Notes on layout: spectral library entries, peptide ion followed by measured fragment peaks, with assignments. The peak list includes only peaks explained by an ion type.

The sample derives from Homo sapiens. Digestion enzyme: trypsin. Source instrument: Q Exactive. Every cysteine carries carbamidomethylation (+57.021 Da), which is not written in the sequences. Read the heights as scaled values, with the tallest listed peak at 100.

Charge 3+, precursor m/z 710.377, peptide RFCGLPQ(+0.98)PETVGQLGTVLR
- MZ 860.407 INT 100 b7
- MZ 843.503 INT 91 y8
- MZ 545.340 INT 52 y5
- MZ 634.312 INT 52 b5
- MZ 227.102 INT 33 int(PQ(+0.98))
- MZ 175.119 INT 30 y1
- MZ 658.424 INT 29 y6
- MZ 201.123 INT 29 int(TV)
- MZ 310.139 INT 27 int(PET-H2O)
- MZ 1043.623 INT 23 y10
- MZ 832.412 INT 21 a7
- MZ 942.575 INT 17 y9
- MZ 1086.500 INT 17 b9
- MZ 1169.539 INT 17 b10-H2O
- MZ 173.128 INT 16 int(TV-CO)
- MZ 786.481 INT 16 y7
- MZ 606.318 INT 15 a5
- MZ 199.107 INT 15 int(PQ(+0.98)-CO)
- MZ 328.150 INT 13 int(PET)
- MZ 1269.716 INT 12 y12
- MZ 1187.550 INT 11 b10
- MZ 288.202 INT 11 y2
- MZ 183.149 INT 9 int(LP-CO)
- MZ 143.118 INT 8 int(GL-CO)
- MZ 826.479 INT 8 y8-NH3
- MZ 183.113 INT 8 int(TV-H2O)
- MZ 211.144 INT 7 int(LP)
- MZ 171.113 INT 7 int(GL)
- MZ 1172.668 INT 7 y11
- MZ 488.319 INT 6 y4
- MZ 521.231 INT 6 b4
Est. probability: 0.95